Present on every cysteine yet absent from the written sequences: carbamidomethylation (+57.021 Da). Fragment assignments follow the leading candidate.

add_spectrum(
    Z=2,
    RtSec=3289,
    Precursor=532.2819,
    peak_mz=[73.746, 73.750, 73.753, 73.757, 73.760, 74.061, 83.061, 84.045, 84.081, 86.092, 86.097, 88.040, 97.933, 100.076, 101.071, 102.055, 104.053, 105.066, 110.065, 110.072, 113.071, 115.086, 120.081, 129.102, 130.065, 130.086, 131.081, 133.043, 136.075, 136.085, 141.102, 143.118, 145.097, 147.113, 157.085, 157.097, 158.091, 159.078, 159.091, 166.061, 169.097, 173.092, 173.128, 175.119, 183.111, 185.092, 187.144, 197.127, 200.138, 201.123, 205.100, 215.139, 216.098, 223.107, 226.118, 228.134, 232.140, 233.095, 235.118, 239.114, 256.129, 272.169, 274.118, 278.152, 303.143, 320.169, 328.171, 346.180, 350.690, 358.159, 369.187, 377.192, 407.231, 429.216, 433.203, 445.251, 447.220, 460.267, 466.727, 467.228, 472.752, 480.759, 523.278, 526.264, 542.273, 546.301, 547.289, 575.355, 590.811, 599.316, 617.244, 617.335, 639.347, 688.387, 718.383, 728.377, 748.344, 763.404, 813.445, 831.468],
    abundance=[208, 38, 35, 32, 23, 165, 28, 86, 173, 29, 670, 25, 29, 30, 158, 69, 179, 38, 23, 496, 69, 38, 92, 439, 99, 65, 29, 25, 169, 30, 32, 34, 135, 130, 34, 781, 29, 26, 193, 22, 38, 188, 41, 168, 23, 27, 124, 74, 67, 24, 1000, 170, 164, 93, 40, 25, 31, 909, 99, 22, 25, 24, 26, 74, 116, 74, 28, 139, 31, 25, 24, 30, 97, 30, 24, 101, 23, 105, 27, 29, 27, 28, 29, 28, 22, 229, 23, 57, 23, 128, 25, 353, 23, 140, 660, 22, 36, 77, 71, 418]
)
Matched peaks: 175.119 -> y1, 232.140 -> y2, 445.251 -> y4, 546.301 -> y5, 617.335 -> y6, 831.468 -> y8, 233.095 -> b2, 346.180 -> b3, 718.383 -> b7, 158.091 -> y1-17, 350.690 -> y7-18^2, 407.231 -> y8-18^2, 472.752 -> y9-18^2, 328.171 -> b3-18, 429.216 -> b4-18, 74.061 -> a1, 205.100 -> a2, 523.278 -> precursor-18^2, 145.097 -> TA-28 internal, 173.092 -> TA internal, 173.128 -> TV-28 internal, 183.111 -> TV-18 internal, 187.144 -> LT-28 internal, 197.127 -> LT-18 internal, 201.123 -> TV internal, 215.139 -> LT internal, 86.097 -> imm. L/I, 104.053 -> imm. M
Candidates:
1) TMLTATVNGR (confidence 0.99)
Formula: C43H78N14O15S
Monoisotopic mass: 1062.5492 Da
Backbone bonds with an ion: 8 of 9

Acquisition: Sample: Nematostella vectensis. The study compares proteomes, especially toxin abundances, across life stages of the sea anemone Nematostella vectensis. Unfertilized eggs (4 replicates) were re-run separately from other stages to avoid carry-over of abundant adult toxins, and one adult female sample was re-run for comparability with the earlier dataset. Protein cleavage by trypsin. MS/MS on Q Exactive, fragmentation by HCD.